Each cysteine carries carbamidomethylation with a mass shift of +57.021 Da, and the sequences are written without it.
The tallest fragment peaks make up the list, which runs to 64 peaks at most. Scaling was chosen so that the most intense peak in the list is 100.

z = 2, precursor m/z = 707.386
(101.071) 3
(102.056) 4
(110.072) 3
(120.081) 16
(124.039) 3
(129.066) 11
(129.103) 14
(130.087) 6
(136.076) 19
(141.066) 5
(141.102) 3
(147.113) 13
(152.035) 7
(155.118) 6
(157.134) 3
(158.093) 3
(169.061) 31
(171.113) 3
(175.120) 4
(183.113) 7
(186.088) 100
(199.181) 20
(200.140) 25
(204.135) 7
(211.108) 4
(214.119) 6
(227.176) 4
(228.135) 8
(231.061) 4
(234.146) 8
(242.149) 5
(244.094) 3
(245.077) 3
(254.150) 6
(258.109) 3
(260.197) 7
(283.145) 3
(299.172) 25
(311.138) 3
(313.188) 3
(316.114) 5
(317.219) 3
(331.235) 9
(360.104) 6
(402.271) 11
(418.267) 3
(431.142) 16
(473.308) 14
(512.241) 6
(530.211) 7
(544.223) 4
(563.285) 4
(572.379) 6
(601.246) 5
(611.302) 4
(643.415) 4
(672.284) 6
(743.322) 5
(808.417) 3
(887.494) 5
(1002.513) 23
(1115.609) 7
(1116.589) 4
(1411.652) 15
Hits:
1. GQLIDDEAVAAALK (99%)
Calculated mass: 1412.7511 Da | Intensity explained: 60% | Protein: Glycerate dehydrogenase (HMPREF9195_02296, A0AA87TE26) | Stretches of unproven order: G1-Q2, D6-E7
Matched peaks:
- y1, 147.113
- y2, 260.197
- y3, 331.235
- y4, 402.271
- y5, 473.308
- y6, 572.379
- y7, 643.415
- y9, 887.494
- y10, 1002.513
- b2, 186.088
- b3, 299.172
- y1-18, 129.103
- y1-17, 130.087
- b2-17, 169.061
- a2, 158.093
- internal AV, 171.113
- internal LI-28, 199.181
- internal AAA, 214.119
- internal LI, 227.176
- internal DD, 231.061
- internal QL, 242.149
- internal DE, 245.077
- internal AVAA, 313.188
- internal DEA, 316.114
- internal DDE, 360.104
- internal DDEA, 431.142
- immonium Q, 101.071
- immonium E, 102.056

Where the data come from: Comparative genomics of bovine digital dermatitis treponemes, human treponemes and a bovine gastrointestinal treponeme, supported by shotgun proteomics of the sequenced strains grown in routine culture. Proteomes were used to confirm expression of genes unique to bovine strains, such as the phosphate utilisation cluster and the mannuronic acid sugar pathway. The sample: material: cell pellet. Cleaved with trypsin. Instrument for these spectra: Q Exactive.